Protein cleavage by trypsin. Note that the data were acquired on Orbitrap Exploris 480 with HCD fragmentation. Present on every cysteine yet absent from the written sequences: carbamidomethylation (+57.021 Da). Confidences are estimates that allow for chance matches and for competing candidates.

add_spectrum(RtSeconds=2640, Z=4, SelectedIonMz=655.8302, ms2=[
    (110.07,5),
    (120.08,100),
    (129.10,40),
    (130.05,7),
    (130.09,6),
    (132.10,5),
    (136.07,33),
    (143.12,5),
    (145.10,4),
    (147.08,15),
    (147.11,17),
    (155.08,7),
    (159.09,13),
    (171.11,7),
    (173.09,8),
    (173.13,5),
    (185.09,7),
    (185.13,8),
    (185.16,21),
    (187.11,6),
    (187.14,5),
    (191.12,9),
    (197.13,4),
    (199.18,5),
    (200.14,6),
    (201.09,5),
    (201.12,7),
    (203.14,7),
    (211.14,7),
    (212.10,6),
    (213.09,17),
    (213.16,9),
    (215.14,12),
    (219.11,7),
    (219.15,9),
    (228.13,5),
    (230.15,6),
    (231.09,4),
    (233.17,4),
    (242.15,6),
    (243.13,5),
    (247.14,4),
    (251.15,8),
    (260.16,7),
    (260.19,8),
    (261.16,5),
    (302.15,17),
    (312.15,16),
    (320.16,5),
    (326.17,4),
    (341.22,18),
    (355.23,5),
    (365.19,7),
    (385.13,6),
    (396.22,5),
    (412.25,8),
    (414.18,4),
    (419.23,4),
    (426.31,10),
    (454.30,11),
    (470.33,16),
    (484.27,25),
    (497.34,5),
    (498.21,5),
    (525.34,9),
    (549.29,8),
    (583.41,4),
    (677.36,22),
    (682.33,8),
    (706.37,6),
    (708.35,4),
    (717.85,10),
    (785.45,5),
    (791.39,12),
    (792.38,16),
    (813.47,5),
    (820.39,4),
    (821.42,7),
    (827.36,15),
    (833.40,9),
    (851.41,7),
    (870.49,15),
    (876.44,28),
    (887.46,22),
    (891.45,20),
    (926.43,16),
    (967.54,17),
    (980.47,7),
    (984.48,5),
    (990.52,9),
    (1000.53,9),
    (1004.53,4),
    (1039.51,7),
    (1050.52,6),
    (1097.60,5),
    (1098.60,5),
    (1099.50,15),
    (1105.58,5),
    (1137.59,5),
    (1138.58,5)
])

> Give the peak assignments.
147.11 y1 +K | 876.44 y8 | 1004.53 y9 +K | 1105.58 y10 +T | 682.33 y12^2 +EE | 717.85 y13^2 +A | 791.39 y14^2 +F | 251.15 b2 +LH | 365.19 b3 +N | 827.36 b7 | 414.18 b7^2 | 926.43 b8 +V | 1039.51 b9 +L | 129.10 y1-18 | 130.09 y1-17 | 110.07 imm H | 120.08 imm F | 136.07 imm Y

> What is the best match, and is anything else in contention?
#1 LHNPSYDVLFAEETKPGLEGFEK (confident)

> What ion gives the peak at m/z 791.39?
For m/z 791.39, the assignment is y14^2: the last 14 residues (FAEETKPGLEGFEK), charge 2+.

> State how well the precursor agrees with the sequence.
The theoretical value, m/z 655.8287, yields a relative error of +2.3 ppm.